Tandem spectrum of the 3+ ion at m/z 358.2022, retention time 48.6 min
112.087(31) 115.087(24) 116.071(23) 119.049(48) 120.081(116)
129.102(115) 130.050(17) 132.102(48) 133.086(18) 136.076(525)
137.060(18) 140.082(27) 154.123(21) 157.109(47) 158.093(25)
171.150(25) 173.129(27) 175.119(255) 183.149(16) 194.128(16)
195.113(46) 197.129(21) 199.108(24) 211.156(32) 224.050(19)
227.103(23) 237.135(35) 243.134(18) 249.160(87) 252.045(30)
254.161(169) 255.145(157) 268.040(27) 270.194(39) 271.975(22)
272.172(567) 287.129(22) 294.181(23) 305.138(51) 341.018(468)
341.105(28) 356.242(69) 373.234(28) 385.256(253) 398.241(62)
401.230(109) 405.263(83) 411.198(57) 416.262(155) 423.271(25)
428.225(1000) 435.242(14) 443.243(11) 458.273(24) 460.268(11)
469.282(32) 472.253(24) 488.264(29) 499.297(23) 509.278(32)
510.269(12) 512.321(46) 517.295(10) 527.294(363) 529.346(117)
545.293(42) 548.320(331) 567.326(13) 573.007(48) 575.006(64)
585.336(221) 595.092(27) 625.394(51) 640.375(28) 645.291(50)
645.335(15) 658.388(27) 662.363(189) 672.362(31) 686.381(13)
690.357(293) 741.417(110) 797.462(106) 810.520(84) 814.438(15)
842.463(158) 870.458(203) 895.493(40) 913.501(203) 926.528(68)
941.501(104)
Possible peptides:
  RPFSPREAL: 90%
PTMs: none | Theoretical neutral mass: 1071.5825 Da | Error: +2.1 ppm | Bond coverage: 6 of 8 | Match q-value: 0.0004 | Source protein: Leucine zipper protein 1 (LUZP1, Q86V48) | Protein positions: 742-750 | Protein's organism: Homo sapiens | Stretches of unproven order: R1-P2, P5-R6
Explained peaks: 585.336 = y5 | 913.501 = a8 | 870.458 = b7 | 254.161 = b2 | 842.463 = a7 | 120.081 = Imm-F | 741.417 = b6 | 401.230 = b3 | 941.501 = b8 | 132.102 = y1 | 237.135 = b2-NH3 | 112.087 = Imm-R-NH3 | 672.362 = y6 | 488.264 = b4 | 373.234 = a3 | 567.326 = y5-H2O | 460.268 = a4
Apparently also in the isolation window: RVGDVYIPR, 3+, precursor 358.87. Ions: 175.119 = y1 | 272.172 = y2 | 385.256 = y3 | 428.225 = b4 | 527.294 = b5 | 548.320 = y4 | 690.357 = b6

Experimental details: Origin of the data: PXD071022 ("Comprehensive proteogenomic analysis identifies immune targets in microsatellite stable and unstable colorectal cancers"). The sample was obtained from Homo sapiens. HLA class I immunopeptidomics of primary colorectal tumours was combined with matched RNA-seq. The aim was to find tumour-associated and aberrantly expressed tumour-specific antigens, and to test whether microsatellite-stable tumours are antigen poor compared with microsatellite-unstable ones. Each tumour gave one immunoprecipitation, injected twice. Recorded for this sample: material: primary tumor tissue (colon); clinical group: colorectal adenocarcinoma; extract: HLA class I peptides (W6/32 immunoprecipitation). Which protease was used? None; the peptides were measured undigested. The experiment used Orbitrap Ascend as its mass spectrometer.